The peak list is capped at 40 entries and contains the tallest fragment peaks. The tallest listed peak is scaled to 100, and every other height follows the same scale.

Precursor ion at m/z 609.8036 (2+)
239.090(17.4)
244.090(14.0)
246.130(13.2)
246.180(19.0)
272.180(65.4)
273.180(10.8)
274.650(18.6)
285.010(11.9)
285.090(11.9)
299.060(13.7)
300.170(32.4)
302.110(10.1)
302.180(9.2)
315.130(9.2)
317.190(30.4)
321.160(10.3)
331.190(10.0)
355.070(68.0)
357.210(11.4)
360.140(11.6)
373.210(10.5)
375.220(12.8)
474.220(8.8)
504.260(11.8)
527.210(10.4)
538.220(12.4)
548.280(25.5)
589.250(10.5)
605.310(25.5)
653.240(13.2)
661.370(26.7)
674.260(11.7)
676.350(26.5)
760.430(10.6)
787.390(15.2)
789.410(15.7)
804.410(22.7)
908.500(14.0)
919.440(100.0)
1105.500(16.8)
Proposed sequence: LWDQATEEVK - confident
Modifications: none | Chemical formula: C54H83N13O19 | Precursor mass error: -0.1 ppm | Explained intensity: 51% | Bond coverage: 8 of 9 | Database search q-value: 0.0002 | Protein match: Retinol dehydrogenase 7 (Rdh7, P55006) | Species: Rattus norvegicus | Measured neutral mass: 1217.593 Da | Order not fixed by the main ion series: V9-K10
Ion assignments:
239.090(17.4) ?
244.090(14.0) int(DQ)
246.130(13.2) ?
246.180(19.0) y2
272.180(65.4) a2
273.180(10.8) ?
274.650(18.6) ?
285.010(11.9) ?
285.090(11.9) ?
299.060(13.7) ?
300.170(32.4) b2
302.110(10.1) int(WD)
302.180(9.2) ?
315.130(9.2) int(DQA)
317.190(30.4) ?
321.160(10.3) ?
331.190(10.0) ?
355.070(68.0) ?
357.210(11.4) y3-H2O
360.140(11.6) int(TEE)
373.210(10.5) ?
375.220(12.8) y3
474.220(8.8) ?
504.260(11.8) y4
527.210(10.4) ?
538.220(12.4) ?
548.280(25.5) ?
589.250(10.5) ?
605.310(25.5) y5
653.240(13.2) ?
661.370(26.7) ?
674.260(11.7) ?
676.350(26.5) y6
760.430(10.6) ?
787.390(15.2) y7-NH3
789.410(15.7) ?
804.410(22.7) y7
908.500(14.0) ?
919.440(100.0) y8
1105.500(16.8) y9

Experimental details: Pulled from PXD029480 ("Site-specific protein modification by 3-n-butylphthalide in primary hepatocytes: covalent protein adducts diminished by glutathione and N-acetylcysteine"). Material from Rattus norvegicus was analysed. The proteins underwent trypsin digestion. The instrument was Q Exactive HF-X.